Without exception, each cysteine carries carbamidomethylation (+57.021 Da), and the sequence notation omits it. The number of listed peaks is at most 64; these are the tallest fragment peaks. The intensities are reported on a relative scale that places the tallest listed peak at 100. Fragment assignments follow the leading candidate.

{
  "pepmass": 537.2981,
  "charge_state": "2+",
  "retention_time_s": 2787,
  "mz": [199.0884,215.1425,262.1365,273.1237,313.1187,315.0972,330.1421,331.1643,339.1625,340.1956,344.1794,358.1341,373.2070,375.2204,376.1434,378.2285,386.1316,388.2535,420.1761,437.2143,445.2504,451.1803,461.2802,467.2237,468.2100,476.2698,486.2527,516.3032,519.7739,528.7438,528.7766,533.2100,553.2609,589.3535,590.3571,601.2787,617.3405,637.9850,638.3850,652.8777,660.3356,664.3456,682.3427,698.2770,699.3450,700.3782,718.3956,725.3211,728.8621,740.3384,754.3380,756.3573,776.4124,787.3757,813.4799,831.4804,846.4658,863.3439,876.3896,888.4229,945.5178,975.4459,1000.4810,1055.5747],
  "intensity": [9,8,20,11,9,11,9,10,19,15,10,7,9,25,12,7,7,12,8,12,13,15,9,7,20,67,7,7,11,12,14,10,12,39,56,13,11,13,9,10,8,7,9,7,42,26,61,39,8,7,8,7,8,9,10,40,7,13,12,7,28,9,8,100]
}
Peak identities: {"y2 +DK": 262.1365, "y3 +L": 375.2204, "y4 +T": 476.2698, "y5 +I": 589.3535, "y6 +E": 718.3956, "y7 +L": 831.4804, "y8 +N": 945.5178, "y6-18": 700.3782, "b3-17": 339.1625, "b4-18": 467.2237, "b4-17": 468.2100, "b6-17": 682.3427, "p-17^2+": 528.7766, "int EIT": 344.1794}
Call: QNLEITLDK - very strong
PTMs: none | Formula: C46H80N12O17 | Theoretical neutral mass: 1072.5764 Da | Precursor error: +4.8 ppm | From protein: Outer membrane protein TolC (SAMN05444388_11041, A0A1M5SL23) | Taxon: Flavobacterium johnsoniae

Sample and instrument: Taxon: Flavobacterium johnsoniae. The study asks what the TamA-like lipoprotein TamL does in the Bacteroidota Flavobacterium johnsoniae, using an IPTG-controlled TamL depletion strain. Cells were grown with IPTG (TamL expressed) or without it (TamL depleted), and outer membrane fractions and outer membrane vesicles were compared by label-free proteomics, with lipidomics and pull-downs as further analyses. Proteolytic enzyme: trypsin. The instrument used was timsTOF Pro.